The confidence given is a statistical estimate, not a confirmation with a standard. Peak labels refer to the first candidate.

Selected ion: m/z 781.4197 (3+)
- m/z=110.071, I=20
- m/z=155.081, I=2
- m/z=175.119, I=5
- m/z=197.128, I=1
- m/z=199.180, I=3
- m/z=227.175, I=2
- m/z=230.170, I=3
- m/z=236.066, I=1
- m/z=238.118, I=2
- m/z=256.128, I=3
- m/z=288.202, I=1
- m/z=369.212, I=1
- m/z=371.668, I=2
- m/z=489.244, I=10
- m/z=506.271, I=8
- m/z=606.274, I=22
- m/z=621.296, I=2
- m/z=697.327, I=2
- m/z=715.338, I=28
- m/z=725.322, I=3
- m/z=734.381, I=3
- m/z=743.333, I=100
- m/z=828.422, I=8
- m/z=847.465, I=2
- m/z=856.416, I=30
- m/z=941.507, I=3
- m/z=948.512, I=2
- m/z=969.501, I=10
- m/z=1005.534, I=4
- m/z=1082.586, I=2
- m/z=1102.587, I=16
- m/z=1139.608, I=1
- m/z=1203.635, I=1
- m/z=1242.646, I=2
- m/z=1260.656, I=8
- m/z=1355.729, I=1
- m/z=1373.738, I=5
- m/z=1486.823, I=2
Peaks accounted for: 743.333 is b4, 856.416 is b5, 715.338 is a4, 606.274 is b3, 110.071 is imm. H, 1102.587 is y9, 489.244 is y3-17, 969.501 is b6, 828.422 is a5, 506.271 is y3, 1260.656 is y11, 175.119 is y1, 1373.738 is y12, 1005.534 is y8, 734.381 is y5, 199.180 is internal-II-28, 941.507 is a6, 230.170 is intact tag, 256.128 is internal-GTP, 725.322 is b4-18, 621.296 is y4, 227.175 is internal-II, 238.118 is internal-GTP-18, 155.081 is internal-PG, 847.465 is y6, 1242.646 is y11-18, 1486.823 is y13, 948.512 is y7, 1082.586 is b7, 1203.635 is y10, 369.212 is internal-IGTP, 1355.729 is y12-18, 1139.608 is b8, 288.202 is y2
Proposed peptide: [+229.1629]-C[+57.0215]TDHIIIGTPGTLLDW[+31.9898]IR
ID confidence: 90%
Modified residues: a TMT 6/10/11-plex tag on the N-terminus, carbamidomethylation on C1 and dioxidation on W16
Chemical formula: C101[13C]4H169N26[15N]O31S
Precursor error: +3.0 ppm
Explained intensity: 98%
Backbone bonds with an ion: 15 of 17
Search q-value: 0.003
Precursor neutral mass: 2341.237 Da

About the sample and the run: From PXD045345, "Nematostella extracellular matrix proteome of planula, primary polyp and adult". The sample originates from Nematostella vectensis. Conditions of this sample: material: decellularized mesoglea (extracellular matrix). Proteolytic enzyme: trypsin. The experiment used Q Exactive as its mass spectrometer.